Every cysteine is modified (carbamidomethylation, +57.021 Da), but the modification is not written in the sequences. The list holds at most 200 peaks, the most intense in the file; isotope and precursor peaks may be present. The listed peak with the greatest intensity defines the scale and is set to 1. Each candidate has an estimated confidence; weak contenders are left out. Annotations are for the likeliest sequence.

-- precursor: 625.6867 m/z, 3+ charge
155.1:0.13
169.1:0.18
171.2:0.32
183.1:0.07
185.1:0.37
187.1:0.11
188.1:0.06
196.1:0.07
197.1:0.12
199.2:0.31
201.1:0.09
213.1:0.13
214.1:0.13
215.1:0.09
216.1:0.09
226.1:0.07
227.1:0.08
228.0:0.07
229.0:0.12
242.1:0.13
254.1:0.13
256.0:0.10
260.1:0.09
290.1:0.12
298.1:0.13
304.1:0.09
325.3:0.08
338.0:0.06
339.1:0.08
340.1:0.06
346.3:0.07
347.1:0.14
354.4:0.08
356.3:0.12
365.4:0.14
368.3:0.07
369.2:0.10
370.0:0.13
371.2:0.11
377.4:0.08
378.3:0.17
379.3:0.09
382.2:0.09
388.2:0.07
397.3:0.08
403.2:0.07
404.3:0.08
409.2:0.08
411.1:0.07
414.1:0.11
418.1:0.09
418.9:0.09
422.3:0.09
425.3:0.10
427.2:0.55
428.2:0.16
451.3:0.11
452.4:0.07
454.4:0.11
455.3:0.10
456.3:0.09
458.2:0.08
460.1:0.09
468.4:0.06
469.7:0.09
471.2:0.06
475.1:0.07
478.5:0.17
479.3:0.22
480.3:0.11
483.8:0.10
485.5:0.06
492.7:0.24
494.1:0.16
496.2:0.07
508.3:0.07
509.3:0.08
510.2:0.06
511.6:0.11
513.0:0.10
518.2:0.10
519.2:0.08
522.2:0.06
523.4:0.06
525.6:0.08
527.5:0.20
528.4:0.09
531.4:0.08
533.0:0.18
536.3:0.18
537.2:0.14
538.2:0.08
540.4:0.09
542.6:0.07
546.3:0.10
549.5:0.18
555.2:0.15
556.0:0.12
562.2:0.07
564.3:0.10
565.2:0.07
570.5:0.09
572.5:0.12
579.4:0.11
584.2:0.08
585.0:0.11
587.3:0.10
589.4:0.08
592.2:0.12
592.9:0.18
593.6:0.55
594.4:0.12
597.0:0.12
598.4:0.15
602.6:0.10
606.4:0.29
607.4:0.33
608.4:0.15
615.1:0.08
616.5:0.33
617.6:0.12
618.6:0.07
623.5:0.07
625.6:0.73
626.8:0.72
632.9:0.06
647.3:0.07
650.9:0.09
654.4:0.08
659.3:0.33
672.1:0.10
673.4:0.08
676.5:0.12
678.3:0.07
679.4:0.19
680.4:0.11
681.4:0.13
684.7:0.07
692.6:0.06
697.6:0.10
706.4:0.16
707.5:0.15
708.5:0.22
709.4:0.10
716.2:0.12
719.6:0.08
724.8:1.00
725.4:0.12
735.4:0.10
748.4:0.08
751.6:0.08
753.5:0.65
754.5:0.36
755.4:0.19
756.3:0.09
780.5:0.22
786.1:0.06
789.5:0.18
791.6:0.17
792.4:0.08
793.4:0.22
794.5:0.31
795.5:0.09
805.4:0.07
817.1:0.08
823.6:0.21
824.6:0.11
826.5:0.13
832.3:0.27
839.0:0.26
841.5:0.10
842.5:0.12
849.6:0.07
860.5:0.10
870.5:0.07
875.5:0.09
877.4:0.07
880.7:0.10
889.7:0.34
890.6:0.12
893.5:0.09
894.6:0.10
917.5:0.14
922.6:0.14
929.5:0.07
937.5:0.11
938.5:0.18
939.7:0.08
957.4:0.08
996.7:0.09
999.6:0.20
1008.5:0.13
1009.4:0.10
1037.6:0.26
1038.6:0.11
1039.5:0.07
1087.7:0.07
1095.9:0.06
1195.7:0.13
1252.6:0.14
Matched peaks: 185.1 -> y1+ +R(+10.01) | 562.2 -> y4+ +ETF | 659.3 -> y5+ +P | 999.6 -> y8+ +GFK(+8.01) | 1195.7 -> y10+ +PV | 598.4 -> y10++ | 1252.6 -> y11+ +G | 676.5 -> y12++ +V | 724.8 -> y13++ +P | 789.5 -> y14++ +E | 839.0 -> y15++ +V | 199.2 -> b2+ +VV | 427.2 -> b4+ +VE | 623.5 -> b6+ +PV | 171.2 -> a2+ | 428.2 -> b4+ iso1
Match: VVVEPVGPVGFK(+8.01)PETFR(+10.01)
Conf.: 99%
Modified residues: a heavy SILAC label on K12 and a heavy SILAC label on R17; Molecular formula: C76[13C]12H137N15[15N]6O23; Calculated monoisotopic mass: 1874.0421 Da; Matched intensity: 16%; Cleavages seen: 10 of 16; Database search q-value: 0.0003

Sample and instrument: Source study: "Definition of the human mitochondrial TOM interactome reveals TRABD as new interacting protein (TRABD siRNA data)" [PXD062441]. Species sampled: Homo sapiens. Sample details: strain: HEK293 Flp-In T-REx; material: whole cell lysate; medium: SILAC DMEM high glucose with 10% dialyzed FBS; time: 72 h after siRNA transfection; silac mix: TRABD siRNA versus non-targeting siRNA. Peptides were generated by digestion with trypsin. Measured on Orbitrap Ascend (HCD). MS2 resolution: low (0.5 m/z tolerance).